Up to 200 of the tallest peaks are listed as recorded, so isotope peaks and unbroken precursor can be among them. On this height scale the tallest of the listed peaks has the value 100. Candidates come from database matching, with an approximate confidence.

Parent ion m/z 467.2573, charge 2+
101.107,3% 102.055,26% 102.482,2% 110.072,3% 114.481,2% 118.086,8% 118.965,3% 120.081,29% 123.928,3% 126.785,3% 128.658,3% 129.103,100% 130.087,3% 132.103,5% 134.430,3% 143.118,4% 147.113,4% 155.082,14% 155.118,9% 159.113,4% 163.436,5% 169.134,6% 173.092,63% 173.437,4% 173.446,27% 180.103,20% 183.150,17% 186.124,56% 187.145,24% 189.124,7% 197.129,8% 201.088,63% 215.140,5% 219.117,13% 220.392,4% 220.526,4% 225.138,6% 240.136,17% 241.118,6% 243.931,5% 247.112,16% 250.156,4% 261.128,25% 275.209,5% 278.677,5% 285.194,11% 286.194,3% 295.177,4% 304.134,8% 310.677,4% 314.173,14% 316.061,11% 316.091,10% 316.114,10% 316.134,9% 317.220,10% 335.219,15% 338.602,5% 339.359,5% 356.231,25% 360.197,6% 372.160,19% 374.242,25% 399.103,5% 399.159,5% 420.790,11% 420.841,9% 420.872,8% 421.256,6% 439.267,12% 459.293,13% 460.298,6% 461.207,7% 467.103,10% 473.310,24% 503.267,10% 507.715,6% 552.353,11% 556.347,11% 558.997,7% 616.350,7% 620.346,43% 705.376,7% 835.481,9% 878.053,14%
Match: AEIM(ox)VGKAV
Match confidence: 0.99
Other possibilities: none close
Modified residues: oxidation on M4; Molecular formula: C40H72N10O13S; Precursor error: -0.1 ppm; Backbone bonds with an ion: 7 of 8; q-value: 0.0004; Source protein: Spindlin-3 (SPIN3, Q5JUX0); Species: Homo sapiens; Residues whose order the peaks leave open: A1-E2
Assignments:
imm K 101.11
imm E 102.06
y1 118.09
a2 173.09
y2 189.12
b2 201.09
y6-CH4SO^2 278.68
int(VGK) 285.19
int(VGK) isotope 286.19
int(M(ox)VG) 304.13
y6^2 310.68
b3 314.17
y3 317.22
y4-H2O 356.23
int(IM(ox)V) 360.20
y4 374.24
b4 461.21
y5 473.31
y6-CH4SO 556.35
y6 620.35

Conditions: The origin of the sample is Homo sapiens. The peptides were not produced by a protease digestion step. The mass spectrometer was Orbitrap Fusion.